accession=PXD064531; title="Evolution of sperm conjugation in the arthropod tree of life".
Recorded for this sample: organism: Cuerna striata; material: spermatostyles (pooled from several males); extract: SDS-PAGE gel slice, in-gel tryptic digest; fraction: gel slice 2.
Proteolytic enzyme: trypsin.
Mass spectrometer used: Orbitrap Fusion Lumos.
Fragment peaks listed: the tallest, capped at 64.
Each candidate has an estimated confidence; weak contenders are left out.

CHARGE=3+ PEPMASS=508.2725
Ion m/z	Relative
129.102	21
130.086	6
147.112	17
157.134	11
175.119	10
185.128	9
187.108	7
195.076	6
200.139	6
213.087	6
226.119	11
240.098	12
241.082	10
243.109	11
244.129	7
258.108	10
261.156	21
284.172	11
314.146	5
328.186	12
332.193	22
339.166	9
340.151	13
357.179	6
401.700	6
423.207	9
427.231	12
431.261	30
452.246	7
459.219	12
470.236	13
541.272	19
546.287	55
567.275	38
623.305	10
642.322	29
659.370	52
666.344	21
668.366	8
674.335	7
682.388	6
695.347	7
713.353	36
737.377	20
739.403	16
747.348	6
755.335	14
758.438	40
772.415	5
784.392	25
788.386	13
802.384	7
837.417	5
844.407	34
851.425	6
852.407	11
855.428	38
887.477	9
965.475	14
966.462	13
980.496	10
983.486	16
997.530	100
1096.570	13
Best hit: LANQLQAAATAGEHK
Certainty: 99%
Other contenders: none in contention
Modified residues: none
Molecular formula: C64H107N21O22
Precursor error: +3.7 ppm
Share of listed intensity explained: 37%
Cleavages seen: 11 of 14
Precursor neutral mass: 1521.796 Da
Peak annotations: y1 at 147.112; y2 at 284.172; y4 at 470.236; y5 at 541.272; y6 at 642.322; y7 at 713.353; y7²⁺ at 357.179; y8 at 784.392; y9 at 855.428; y10 at 983.486; y11 at 1096.570; b2 at 185.128; b4 at 427.231; b6 at 668.366; b7 at 739.403; y1-H2O at 129.102; y1-NH3 at 130.086; y7-H2O at 695.347; y9-H2O at 837.417; y10-H2O at 965.475; y10-NH3 at 966.462; a2 at 157.134; int. AAT-H2O at 226.119; int. AGE-H2O at 240.098; int. AAT at 244.129; int. AGE at 258.108; int. ANQ at 314.146